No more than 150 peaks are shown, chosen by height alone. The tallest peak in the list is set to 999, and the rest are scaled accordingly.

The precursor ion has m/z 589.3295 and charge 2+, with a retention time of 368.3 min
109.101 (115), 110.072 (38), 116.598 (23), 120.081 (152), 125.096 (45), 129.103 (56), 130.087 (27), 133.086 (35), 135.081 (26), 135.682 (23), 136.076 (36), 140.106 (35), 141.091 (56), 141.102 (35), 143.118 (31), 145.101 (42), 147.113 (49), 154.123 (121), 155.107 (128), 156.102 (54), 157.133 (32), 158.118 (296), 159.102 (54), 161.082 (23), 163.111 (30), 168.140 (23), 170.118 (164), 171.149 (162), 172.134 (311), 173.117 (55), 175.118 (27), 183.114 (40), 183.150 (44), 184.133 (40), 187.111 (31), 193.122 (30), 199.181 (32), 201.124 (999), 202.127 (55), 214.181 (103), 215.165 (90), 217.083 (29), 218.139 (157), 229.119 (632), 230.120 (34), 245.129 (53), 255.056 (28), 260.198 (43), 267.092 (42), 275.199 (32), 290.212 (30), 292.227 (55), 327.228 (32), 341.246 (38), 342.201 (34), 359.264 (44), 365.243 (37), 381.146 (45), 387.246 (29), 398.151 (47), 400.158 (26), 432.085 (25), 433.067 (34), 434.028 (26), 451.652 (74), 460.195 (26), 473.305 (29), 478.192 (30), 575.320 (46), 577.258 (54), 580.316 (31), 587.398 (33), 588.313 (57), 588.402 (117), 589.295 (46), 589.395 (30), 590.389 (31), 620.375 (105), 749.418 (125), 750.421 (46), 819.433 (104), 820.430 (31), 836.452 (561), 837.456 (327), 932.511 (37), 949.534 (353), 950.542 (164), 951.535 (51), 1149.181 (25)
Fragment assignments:
- 147.113: y1+ +K
- 260.198: y2+ +L
- 359.264: y3+ +V
- 473.305: y4+ +N
- 620.375: y5+ +F
- 749.418: y6+ +E
- 836.452: y7+ +S
- 949.534: y8+ +L
- 229.119: b2+ +DL
- 342.201: b3+ +L
- 129.103: y1-H2O+
- 130.087: y1-NH3+
- 819.433: y7-NH3+
- 932.511: y8-NH3+
- 201.124: a2+
- 580.316: p-H2O++
- 217.083: SE internal
- 478.192: SEFN internal
- 120.081: immonium F
- 202.127: a2+ isotope
- 230.120: b2+ isotope
- 750.421: y6+ isotope
- 820.430: y7-NH3+ isotope
- 837.456: y7+ isotope
- 950.542: y8+ isotope
First choice: DLLSEFNVLK, 99%
PTMs: none
Chemical formula: C54H88N12O17
Theoretical neutral mass: 1176.6390 Da
Source protein: Proto-oncogene tyrosine-protein kinase receptor Ret (RET, P07949)
Position in protein: 771-780
Precursor neutral mass: 1176.644 Da

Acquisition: Sample species: Homo sapiens. The sample: extract: multidrug inhibitor bead kinase enrichment; method: 2 m monolithic silica-C18 column, Q Exactive. Proteins were cut into peptides with trypsin. Peptides were fragmented with HCD.